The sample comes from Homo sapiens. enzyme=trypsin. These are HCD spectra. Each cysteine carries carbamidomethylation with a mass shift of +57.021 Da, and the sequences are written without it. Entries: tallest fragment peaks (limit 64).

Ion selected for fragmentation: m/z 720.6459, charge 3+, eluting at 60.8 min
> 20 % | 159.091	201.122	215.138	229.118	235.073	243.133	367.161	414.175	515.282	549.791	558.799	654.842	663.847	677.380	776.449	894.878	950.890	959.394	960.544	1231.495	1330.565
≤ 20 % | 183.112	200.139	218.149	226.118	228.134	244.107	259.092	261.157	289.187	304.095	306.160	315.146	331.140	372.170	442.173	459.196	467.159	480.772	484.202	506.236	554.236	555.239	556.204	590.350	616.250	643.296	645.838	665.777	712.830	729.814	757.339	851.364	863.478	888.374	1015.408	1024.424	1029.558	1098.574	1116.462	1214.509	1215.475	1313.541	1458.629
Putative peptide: LEESGWQVN[Deamidated]NNMNHNMNK (0.90); alternatively LEESGWQVNN[Deamidated]NMNHNMNK (0.05)
Positional isomers that this scan does not fully resolve.
Molecular formula: C88H134N28O32S2 | Calculated mass: 2158.9160 Da | Precursor error: -0.1 ppm | Source protein: Disks large-associated protein 5 (DLGAP5, Q15398) | Taxon: Homo sapiens
What each peak is (top candidate): 215.138 a2 | 243.133 b2 | 159.091 Imm-W | 1231.495 y10 | 1330.565 y11 | 894.878 y15(2+) | 959.394 y16(2+) | 950.890 y16-17(2+) | 261.157 y2 | 643.296 y5 | 665.777 y11(2+) | 372.170 b3 | 506.236 y4 | 1116.462 y9 | 1313.541 y11-17 | 459.196 internal SGWQ | 729.814 y12(2+) | 851.364 y14(2+) | 331.140 internal SGW | 888.374 y7 | 757.339 y6 | 616.250 y10(2+) | 1015.408 y17-17(2+) | 1458.629 y12